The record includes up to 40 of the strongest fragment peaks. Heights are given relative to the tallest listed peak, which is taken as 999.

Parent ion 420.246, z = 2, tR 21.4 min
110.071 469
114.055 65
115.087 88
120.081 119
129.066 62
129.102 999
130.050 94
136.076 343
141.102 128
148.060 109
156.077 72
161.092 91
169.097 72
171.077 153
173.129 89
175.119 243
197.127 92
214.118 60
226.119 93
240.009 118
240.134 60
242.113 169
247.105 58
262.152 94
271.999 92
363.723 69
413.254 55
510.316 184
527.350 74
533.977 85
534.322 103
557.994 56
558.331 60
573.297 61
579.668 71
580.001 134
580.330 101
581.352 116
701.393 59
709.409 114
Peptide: [+42.0106]-AGAAPRVR
Reliability: 99%
Modifications: acetylation on the N-terminus
Elemental formula: C35H62N14O10
Cleavages seen: 4 of 7
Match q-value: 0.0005
Source protein: Fanconi anemia core complex-associated protein 100 (FAAP100, Q0VG06)
Protein positions: 2-9
Observed mass: 838.477 Da
Stretches of unproven order: A4-V7
Peak identities:
110.071 469 ?
114.055 65 b1+
115.087 88 ?
120.081 119 ?
129.066 62 ?
129.102 999 ?
130.050 94 ?
136.076 343 ?
141.102 128 ?
148.060 109 ?
156.077 72 ?
161.092 91 ?
169.097 72 ?
171.077 153 b2+
173.129 89 ?
175.119 243 y1+
197.127 92 ?
214.118 60 a3+
226.119 93 ?
240.009 118 ?
240.134 60 internal AAP
242.113 169 b3+
247.105 58 ?
262.152 94 ?
271.999 92 ?
363.723 69 y7++
413.254 55 ?
510.316 184 y4-NH3+
527.350 74 ?
533.977 85 ?
534.322 103 ?
557.994 56 ?
558.331 60 ?
573.297 61 ?
579.668 71 ?
580.001 134 ?
580.330 101 ?
581.352 116 y5-NH3+
701.393 59 ?
709.409 114 y7-NH3+

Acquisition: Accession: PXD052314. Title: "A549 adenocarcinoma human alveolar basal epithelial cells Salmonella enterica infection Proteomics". Species listed for the study: Escherichia coli and Homo sapiens. Prep note: protease digestion skipped. The instrument was Orbitrap Exploris 480, and the fragmentation method was HCD.